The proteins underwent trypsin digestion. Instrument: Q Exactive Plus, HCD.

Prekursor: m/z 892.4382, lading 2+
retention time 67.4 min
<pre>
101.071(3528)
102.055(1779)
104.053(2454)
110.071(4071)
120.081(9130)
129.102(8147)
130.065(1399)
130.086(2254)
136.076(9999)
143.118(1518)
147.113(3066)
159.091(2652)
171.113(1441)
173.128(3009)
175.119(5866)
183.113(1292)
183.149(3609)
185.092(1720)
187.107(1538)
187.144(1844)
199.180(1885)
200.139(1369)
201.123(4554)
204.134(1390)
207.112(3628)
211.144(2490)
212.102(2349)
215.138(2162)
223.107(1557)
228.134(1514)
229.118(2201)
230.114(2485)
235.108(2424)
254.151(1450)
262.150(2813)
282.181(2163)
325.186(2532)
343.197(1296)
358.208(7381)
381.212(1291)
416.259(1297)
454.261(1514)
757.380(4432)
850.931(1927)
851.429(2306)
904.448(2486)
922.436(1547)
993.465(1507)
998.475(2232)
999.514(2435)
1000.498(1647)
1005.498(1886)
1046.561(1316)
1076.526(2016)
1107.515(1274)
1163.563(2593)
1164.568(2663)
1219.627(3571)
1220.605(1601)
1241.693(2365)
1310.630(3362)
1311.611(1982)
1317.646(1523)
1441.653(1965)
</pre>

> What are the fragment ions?
a1 (101.071); E immonium (102.055); M immonium (104.053); F immonium (120.081); y1 (175.119); b2-H2O (212.102); b2 (230.114); b3-H2O (325.186); b3 (343.197); y6 (757.380); y7 (904.448); y8 (1005.498); y9 (1076.526); b10-NH3 (1107.515); y10 (1163.563); y10 isotope (1164.568); y11 (1310.630); y12 (1441.653)

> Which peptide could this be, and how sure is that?
QTLMFSATFPEEVQR (confidence 99%)

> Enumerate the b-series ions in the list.
b2 and b3.